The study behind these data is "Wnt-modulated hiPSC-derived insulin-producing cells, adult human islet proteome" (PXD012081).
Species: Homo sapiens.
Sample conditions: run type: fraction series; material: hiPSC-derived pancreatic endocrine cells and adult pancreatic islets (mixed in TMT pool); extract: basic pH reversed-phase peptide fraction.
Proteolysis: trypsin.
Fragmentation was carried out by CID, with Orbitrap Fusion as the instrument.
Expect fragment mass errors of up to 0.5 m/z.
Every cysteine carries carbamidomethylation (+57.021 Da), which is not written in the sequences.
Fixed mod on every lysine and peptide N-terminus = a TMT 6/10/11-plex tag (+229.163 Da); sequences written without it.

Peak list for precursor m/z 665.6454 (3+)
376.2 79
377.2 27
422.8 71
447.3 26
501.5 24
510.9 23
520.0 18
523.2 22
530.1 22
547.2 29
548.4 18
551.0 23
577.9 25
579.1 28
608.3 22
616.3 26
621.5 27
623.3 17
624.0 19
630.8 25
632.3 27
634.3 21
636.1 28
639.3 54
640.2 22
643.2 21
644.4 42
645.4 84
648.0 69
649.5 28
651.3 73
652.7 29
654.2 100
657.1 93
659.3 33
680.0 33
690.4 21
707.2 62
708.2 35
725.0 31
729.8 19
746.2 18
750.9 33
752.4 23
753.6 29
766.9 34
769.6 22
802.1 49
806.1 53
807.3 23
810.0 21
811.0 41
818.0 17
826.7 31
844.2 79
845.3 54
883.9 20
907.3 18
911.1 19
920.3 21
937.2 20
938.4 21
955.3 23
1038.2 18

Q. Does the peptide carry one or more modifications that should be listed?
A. No, none.

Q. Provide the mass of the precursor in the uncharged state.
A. Evaluating 3 × (m/z − 1.00728) gives 1993.914 Da.

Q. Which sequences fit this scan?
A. {"NWEFMTIHCWGER": 0.99}

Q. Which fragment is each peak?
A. y6++ = 422.8 | y4+ = 547.2 | b3+ = 659.3 | y5+ = 707.2 | y5+ M+1 = 708.2 | b9++ = 725.0 | b10++ = 818.0 | y12++ = 826.7 | y6+ = 844.2 | y6+ M+1 = 845.3 | b12++ = 911.1 | b5-NH3+ = 920.3

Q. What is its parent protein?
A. Proprotein convertase subtilisin/kexin type 5 (PCSK5, Q92824), residues 551 to 563.

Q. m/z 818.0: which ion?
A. Peak m/z 818.0 -> b10++: the first 10 residues (NWEFMTIHCW), charge 2+.

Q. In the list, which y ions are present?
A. y4, y5, y6 and y12.

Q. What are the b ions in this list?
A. b3, b9, b10 and b12.